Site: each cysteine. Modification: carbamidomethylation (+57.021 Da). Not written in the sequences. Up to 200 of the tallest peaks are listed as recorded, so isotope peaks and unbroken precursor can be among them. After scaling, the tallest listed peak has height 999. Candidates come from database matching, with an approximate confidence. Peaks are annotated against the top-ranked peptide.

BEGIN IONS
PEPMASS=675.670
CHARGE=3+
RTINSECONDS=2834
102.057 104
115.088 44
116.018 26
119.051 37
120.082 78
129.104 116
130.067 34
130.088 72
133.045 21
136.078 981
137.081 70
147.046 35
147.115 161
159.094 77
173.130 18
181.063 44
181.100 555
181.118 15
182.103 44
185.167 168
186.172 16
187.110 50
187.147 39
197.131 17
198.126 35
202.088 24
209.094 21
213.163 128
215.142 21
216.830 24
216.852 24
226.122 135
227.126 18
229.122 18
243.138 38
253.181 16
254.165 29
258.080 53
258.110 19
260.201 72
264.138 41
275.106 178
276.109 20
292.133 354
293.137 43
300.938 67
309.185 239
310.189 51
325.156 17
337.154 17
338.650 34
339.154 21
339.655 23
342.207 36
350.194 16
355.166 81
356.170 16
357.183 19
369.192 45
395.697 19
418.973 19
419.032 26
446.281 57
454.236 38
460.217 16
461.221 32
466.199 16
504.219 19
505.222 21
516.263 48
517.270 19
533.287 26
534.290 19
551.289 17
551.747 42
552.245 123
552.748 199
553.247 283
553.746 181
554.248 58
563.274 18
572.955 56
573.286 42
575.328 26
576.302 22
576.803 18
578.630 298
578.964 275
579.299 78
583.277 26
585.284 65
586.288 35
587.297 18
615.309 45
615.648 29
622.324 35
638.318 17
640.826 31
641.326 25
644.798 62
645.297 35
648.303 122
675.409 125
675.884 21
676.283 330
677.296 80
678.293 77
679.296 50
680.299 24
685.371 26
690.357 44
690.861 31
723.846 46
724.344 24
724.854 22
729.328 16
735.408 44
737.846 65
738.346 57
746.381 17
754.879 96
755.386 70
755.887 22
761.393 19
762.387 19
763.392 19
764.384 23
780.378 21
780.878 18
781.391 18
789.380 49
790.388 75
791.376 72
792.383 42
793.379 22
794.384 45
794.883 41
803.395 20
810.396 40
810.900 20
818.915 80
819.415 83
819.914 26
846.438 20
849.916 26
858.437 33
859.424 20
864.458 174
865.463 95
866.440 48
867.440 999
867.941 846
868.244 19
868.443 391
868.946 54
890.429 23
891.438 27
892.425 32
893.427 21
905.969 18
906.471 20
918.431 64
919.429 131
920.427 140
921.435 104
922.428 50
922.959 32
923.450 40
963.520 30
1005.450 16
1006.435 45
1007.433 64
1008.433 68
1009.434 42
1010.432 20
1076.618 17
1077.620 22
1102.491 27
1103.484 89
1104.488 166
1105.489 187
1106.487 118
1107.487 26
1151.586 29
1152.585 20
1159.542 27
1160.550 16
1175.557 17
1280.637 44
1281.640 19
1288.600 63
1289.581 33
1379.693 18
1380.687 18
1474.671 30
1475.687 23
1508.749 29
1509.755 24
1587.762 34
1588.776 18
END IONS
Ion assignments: 102.057 (imm(E)), 129.104 (y1-H2O), 130.088 (y1-NH3), 136.078 (imm(Y)), 137.081 (imm(Y) M+1), 147.115 (y1), 159.094 (imm(W)), 258.110 (EAG internal), 260.201 (y2), 264.138 (a2), 275.106 (b2-NH3), 276.109 (b2-NH3 M+1), 292.133 (b2), 293.137 (b2 M+1), 337.154 (PQE-H2O internal), 355.166 (PQE internal), 356.170 (PQE internal M+1), 357.183 (QEV internal), 446.281 (y3), 454.236 (PQEV internal), 575.328 (y4), 576.302 (y9++), 576.803 (y9++ M+1), 578.630 (y14+++), 578.964 (y14+++ M+1), 579.299 (y14+++ M+2), 583.277 (PQEVE internal), 640.826 (y10++), 641.326 (y10++ M+1), 690.357 (y11++), 690.861 (y11++ M+1), 746.381 (y12-NH3++), 754.879 (y12++), 755.386 (y12++ M+1), 755.887 (y12++ M+2), 810.396 (y13-NH3++), 810.900 (y13-NH3++ M+1), 818.915 (y13++), 819.415 (y13++ M+1), 819.914 (y13++ M+2), 858.437 (y14-H2O++), 867.440 (y6), 868.443 (y6 M+1), 922.959 (y15-NH3++), 1151.586 (y9), 1152.585 (y9 M+1), 1280.637 (y10), 1281.640 (y10 M+1), 1379.693 (y11), 1380.687 (y11 M+1), 1508.749 (y12), 1509.755 (y12 M+1)
Peptide matches: {"YQPQEVEAGRYEEWLK": "99%"}
Formula: C92H133N23O29; Matched intensity: 39%; Cleavages seen: 11 of 15; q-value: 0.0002; From protein: Valine--tRNA ligase (valS, A0AAW9KDL0); Location: 11-26; Protein's organism: Carnobacterium maltaromaticum

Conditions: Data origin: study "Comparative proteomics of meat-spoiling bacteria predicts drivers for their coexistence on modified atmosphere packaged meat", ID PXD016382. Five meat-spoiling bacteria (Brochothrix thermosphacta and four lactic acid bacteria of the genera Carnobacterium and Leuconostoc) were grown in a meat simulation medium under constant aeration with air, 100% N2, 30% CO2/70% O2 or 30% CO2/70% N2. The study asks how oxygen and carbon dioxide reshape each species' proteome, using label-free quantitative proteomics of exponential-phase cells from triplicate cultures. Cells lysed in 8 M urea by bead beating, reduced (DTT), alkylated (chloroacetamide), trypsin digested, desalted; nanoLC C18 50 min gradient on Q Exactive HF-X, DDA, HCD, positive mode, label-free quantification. The sample: material: bacterial cells; medium: meat simulation medium; time: exponential growth phase. Proteolysis: trypsin. For these measurements the instrument was Q Exactive HF-X and fragmentation was done by HCD.